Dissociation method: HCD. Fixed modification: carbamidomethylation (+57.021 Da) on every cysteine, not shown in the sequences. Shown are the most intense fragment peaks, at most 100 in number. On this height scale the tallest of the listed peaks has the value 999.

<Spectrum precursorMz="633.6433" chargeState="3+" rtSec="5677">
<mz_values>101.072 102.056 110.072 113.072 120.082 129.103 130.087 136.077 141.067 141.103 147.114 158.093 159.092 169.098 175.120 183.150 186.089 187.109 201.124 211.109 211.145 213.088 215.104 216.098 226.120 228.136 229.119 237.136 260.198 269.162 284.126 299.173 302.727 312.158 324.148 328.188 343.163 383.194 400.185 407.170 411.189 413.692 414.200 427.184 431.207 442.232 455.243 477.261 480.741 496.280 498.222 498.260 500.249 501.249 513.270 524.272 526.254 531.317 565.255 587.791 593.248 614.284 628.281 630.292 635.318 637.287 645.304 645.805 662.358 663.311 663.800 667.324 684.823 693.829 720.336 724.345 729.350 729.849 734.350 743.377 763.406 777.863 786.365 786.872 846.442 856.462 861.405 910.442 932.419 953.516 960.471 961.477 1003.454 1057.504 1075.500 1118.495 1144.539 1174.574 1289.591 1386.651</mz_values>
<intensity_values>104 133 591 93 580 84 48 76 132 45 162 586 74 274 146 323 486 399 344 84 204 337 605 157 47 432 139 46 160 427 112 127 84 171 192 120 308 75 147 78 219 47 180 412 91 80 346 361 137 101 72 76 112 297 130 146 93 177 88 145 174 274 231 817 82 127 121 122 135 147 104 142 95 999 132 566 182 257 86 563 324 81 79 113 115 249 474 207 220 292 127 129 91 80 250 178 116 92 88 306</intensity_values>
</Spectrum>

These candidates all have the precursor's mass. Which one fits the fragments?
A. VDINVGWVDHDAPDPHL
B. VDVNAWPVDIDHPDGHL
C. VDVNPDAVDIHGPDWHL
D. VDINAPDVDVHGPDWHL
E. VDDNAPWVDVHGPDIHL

Best fit: D

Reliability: 0.99
Labelled peaks: immonium H (110.072), immonium W (159.092), a2 (187.109), b2 (215.104), y2 (269.162), APD internal (284.126), INA internal (299.173), PDV internal (312.158), b3 (328.188), DIN internal (343.163), APDV internal (383.194), HGPD internal (407.170), DINA internal (414.200), PDVD internal (427.184), y7^2 (431.207), b4 (442.232), y3 (455.243), y8^2 (480.741), b5 (513.270), PDVDV internal (526.254), y10^2 (587.791), y11^2 (645.304), y11^2 iso1 (645.805), PDVDVH internal (663.311), y5 (667.324), y12-18^2 (684.823), y12^2 (693.829), y13-18^2 (720.336), y6 (724.345), y13^2 (729.350), y13^2 iso1 (729.849), y14-17^2 (777.863), y14^2 (786.365), y14^2 iso1 (786.872), y7 (861.405), y8 (960.471), y8 iso1 (961.477), y9 (1075.500), y10 (1174.574), y11 (1289.591), y12 (1386.651)
Another precursor seems to contribute: NATNVEQSFM[+15.9949]TMAAEIK, 3+, precursor 634.30. Ions: y1 (147.114), b2 (186.089), y2 (260.198), b5 (500.249), y5 (531.317), y6 (662.358), y7 (763.406), y8 (910.442), y10 (1144.539)